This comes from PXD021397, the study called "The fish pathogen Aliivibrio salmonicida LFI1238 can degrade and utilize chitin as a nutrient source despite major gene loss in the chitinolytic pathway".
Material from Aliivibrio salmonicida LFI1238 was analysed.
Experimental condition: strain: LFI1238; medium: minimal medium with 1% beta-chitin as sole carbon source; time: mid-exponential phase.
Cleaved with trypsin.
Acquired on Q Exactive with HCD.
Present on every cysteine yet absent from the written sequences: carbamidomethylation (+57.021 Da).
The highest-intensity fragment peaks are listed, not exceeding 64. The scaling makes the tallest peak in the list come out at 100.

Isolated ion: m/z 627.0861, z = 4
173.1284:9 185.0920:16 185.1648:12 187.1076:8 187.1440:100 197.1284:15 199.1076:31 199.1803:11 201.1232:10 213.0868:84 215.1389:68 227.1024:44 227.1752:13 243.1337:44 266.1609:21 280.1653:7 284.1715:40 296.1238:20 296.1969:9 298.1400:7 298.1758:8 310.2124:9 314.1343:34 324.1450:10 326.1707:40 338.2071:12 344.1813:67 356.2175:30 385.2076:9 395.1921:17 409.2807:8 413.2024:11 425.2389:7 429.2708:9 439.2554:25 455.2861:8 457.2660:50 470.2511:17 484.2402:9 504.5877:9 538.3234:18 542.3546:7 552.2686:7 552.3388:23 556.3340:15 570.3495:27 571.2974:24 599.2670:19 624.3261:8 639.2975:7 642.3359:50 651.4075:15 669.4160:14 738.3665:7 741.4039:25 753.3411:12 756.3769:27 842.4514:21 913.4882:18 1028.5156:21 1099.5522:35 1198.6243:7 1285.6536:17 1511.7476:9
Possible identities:
1. TIEILVPDLPESVADATVATWHK (firm, 99%)
PTMs: none | Formula: C114H181N27O36 | Calculated monoisotopic mass: 2504.3163 Da | Mass error: -0.4 ppm | Organism: Aliivibrio salmonicida | Observed mass: 2504.315 Da
Assignments:
284.1715 y2
470.2511 y3
571.2974 y4
642.3359 y5
741.4039 y6
842.4514 y7
913.4882 y8
1028.5156 y9
1099.5522 y10
1198.6243 y11
1285.6536 y12
1511.7476 y14
756.3769 y14²⁺
504.5877 y14³⁺
215.1389 b2
344.1813 b3
457.2660 b4
570.3495 b5
669.4160 b6
266.1609 y2-H2O
624.3261 y5-H2O
197.1284 b2-H2O
326.1707 b3-H2O
439.2554 b4-H2O
552.3388 b5-H2O
651.4075 b6-H2O
187.1440 a2
429.2708 a4
542.3546 a5
173.1284 TV-CO internal
185.0920 PD-CO internal
187.1076 SV internal
199.1076 PE-CO internal
199.1803 IL-CO internal
201.1232 TV internal
213.0868 PD internal
227.1024 PE internal
227.1752 IL internal
243.1337 IE internal
296.1238 PES-H2O internal
310.2124 LVP internal
314.1343 PES internal
324.1450 WH internal
338.2071 IEI-H2O internal
356.2175 IEI internal
413.2024 PESV internal
425.2389 LVPD internal
455.2861 EILV internal
484.2402 PESVA internal
552.2686 PDLPE internal
599.2670 PESVAD internal
639.2975 PDLPES internal